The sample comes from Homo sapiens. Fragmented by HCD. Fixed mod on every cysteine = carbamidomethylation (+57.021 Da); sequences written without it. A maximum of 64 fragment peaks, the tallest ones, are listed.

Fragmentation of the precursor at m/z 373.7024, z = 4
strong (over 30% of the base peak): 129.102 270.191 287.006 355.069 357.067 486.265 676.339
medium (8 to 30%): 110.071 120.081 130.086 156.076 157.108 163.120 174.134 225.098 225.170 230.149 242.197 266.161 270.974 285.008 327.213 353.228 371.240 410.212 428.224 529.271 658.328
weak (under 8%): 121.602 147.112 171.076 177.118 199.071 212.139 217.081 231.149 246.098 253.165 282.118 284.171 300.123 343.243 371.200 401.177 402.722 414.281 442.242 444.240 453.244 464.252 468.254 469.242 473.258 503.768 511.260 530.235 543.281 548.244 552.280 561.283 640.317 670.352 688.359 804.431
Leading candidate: RLTDTTKFTGSHK
Posterior probability: 0.99
Lower-ranked matches: nothing close
Mods: none
Formula: C64H106N20O21
Monoisotopic mass: 1490.7841 Da
Explained intensity: 60%
Backbone bonds with an ion: 11 of 12
Protein: Tubulin polymerization-promoting protein (TPPP, O94811)
Species: Homo sapiens
Residues the ladder does not order: R1-L2
Peak assignments: 110.071 = imm H | 120.081 = imm F | 129.102 = y1-H2O | 130.086 = y1-NH3 | 147.112 = y1 | 177.118 = b3-H2O++ | 199.071 = int TD-H2O | 212.139 = int TK-H2O | 217.081 = int TD | 225.098 = int SH | 230.149 = int TK | 242.197 = a2 | 253.165 = b2-NH3 | 266.161 = y2-H2O | 270.191 = b2 | 282.118 = int GSH | 284.171 = y2 | 343.243 = a3 | 353.228 = b3-H2O | 371.200 = y3 | 371.240 = b3 | 402.722 = y7++ | 410.212 = y4-H2O | 428.224 = y4 | 444.240 = y8-H2O++ | 453.244 = y8++ | 468.254 = b4-H2O | 469.242 = b4-NH3 | 473.258 = b8-H2O++ | 486.265 = b4 | 503.768 = y9++ | 511.260 = y5-H2O | 529.271 = y5 | 552.280 = y10-H2O++ | 561.283 = y10++ | 658.328 = y6-H2O | 670.352 = b6-H2O | 676.339 = y6 | 688.359 = b6 | 804.431 = y7